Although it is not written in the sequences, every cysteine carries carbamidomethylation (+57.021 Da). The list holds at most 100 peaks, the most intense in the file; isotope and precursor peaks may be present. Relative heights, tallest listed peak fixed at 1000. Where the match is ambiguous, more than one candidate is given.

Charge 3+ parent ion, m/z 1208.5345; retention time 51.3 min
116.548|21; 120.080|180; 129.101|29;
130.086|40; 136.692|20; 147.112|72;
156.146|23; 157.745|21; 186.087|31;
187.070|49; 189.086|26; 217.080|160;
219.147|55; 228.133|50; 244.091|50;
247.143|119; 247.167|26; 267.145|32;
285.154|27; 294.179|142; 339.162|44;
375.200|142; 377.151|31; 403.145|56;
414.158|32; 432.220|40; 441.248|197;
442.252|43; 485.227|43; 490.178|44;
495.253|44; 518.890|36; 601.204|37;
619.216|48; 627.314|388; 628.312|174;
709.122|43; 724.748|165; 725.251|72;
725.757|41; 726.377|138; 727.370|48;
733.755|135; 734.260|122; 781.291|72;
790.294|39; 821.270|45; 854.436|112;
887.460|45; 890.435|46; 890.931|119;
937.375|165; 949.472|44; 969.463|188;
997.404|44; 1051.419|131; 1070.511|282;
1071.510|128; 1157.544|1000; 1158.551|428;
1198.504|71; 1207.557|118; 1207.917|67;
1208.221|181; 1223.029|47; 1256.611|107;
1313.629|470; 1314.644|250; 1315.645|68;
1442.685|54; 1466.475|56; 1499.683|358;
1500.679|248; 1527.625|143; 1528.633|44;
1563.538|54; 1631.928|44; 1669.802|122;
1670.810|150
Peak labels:
y1+ 147.112
y2+ 294.179
y3+ 441.248
y5+ 627.314
y6+ 726.377
y7+ 854.436
y8+ 969.463
y9+ 1070.511
y10+ 1157.544
y11+ 1256.611
y12+ 1313.629
y13+ 1442.685
y14+ 1499.683
y16+ 1669.802
b2+ 217.080
b4+ 403.145
b5+ 490.178
b6+ 619.216
b8+ 821.270
y1-H2O+ 129.101
y1-NH3+ 130.086
y17-H2O++ 890.435
b6-H2O+ 601.204
a2+ 189.086
internal-QG 186.087
internal-DA 187.070
internal-FV-CO 219.147
internal-VQ 228.133
internal-DQ 244.091
internal-FV 247.143
internal-VQG 285.154
internal-FVQ 375.200
internal-FVQG 432.220
imm(F) 120.080
y3+ iso1 442.252
y5+ iso1 628.312
y17-H2O++ iso1 890.931
y9+ iso1 1071.510
y10+ iso1 1158.551
y14+ iso1 1500.679
y16+ iso1 1670.810
Putative peptide: TDADSESDNSDNNTIFVQGLGEGVSTDQVGEFFK via the M+1 peak
Est. probability: 90%
Also possible: -
Formula: C152H228N40O63
Explained intensity: 70%
Neutral mass: 3622.582 Da (M+1 peak)
Stretches of unproven order: T1-D2, A3-D4, S7-D8, N9-Q18, G19-L20, G30-E31

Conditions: The sample derives from Homo sapiens. Enzymatic digestion was performed using trypsin. Fragmented by HCD.